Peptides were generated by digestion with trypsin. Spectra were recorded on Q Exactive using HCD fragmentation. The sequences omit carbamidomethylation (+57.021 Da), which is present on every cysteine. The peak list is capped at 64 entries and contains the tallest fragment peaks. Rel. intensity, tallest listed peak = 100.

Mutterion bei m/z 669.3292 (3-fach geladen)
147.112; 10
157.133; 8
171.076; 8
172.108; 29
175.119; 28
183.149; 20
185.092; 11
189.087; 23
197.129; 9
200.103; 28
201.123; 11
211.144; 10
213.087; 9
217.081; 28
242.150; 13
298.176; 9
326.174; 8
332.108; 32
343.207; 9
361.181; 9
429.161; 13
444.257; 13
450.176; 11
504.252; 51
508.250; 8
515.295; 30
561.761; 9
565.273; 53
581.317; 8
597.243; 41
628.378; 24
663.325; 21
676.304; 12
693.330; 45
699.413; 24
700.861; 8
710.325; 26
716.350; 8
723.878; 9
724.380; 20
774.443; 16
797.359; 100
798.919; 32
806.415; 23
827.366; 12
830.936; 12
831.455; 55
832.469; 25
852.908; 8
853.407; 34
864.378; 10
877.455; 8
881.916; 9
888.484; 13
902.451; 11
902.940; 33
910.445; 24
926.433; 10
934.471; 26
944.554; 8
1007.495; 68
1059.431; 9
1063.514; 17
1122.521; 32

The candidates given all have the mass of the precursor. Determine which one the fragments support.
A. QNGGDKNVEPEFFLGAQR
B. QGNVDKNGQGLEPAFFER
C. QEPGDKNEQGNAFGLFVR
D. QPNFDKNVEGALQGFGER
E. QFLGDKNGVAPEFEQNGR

It is D, QPNFDKNVEGALQGFGER.

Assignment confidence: 0.99
Fragment matches:
- 175.119: y1
- 361.181: y3
- 508.250: y4
- 565.273: y5
- 693.330: y6
- 806.415: y7
- 877.455: y8
- 934.471: y9
- 1063.514: y10
- 676.304: y6-NH3
- 827.366: b7-NH3
- 926.433: b8-NH3
- 663.325: parent-H2O³⁺
- 242.150: int(GAL)